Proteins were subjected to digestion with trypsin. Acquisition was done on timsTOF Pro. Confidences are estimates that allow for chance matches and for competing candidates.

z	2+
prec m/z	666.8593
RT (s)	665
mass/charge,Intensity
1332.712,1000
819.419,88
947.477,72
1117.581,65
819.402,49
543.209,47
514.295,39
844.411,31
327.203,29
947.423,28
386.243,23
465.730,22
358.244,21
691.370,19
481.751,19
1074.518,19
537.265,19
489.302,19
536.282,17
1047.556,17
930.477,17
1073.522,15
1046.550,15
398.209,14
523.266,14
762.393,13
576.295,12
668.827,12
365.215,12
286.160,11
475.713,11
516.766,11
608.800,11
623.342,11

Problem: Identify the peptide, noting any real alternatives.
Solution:
#1 SKAVQGASDTQLK: 0.99

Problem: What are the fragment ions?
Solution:
- 1332.71: precursor
- 819.42: y8
- 947.48: y9
- 1117.58: y11
- 514.30: b5
- 844.41: b9
- 386.24: b4
- 465.73: y9-NH3^2
- 358.24: a4
- 691.37: y6
- 1074.52: b11 13C
- 537.27: b11^2
- 489.30: y4
- 1047.56: y10 13C
- 1073.52: b11
- 1046.55: y10
- 762.39: y7
- 286.16: b6^2
- 623.34: y12^2